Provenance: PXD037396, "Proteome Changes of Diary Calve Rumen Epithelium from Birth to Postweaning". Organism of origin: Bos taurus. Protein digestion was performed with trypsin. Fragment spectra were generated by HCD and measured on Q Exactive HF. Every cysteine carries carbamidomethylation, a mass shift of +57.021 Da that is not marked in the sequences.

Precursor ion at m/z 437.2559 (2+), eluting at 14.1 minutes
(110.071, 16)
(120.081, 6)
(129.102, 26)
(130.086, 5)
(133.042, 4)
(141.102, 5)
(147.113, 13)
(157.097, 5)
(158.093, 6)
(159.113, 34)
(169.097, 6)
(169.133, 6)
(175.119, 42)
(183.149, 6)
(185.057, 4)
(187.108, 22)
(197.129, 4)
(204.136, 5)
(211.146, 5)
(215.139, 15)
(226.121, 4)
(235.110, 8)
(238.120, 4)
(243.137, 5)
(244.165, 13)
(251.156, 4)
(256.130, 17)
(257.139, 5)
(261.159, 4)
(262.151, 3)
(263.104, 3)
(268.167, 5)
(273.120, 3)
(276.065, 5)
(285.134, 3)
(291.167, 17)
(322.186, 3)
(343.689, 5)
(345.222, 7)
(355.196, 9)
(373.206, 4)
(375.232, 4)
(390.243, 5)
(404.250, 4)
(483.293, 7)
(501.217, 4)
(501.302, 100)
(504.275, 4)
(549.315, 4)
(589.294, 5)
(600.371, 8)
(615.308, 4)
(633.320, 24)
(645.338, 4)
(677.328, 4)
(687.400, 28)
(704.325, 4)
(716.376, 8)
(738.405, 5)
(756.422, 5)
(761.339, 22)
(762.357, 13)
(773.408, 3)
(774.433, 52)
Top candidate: VSSVPSGLK
ID confidence: medium, 75%
Also possible: n/a
Peaks accounted for: 147.113 [y1]; 404.250 [y4]; 501.302 [y5]; 251.156 [y5++]; 600.371 [y6]; 687.400 [y7]; 774.433 [y8]; 187.108 [b2]; 373.206 [b4]; 129.102 [y1-H2O]; 130.086 [y1-NH3]; 483.293 [y5-H2O]; 756.422 [y8-H2O]; 169.097 [b2-H2O]; 256.130 [b3-H2O]; 355.196 [b4-H2O]; 159.113 [a2]; 169.133 [internal VP-CO]; 197.129 [internal VP]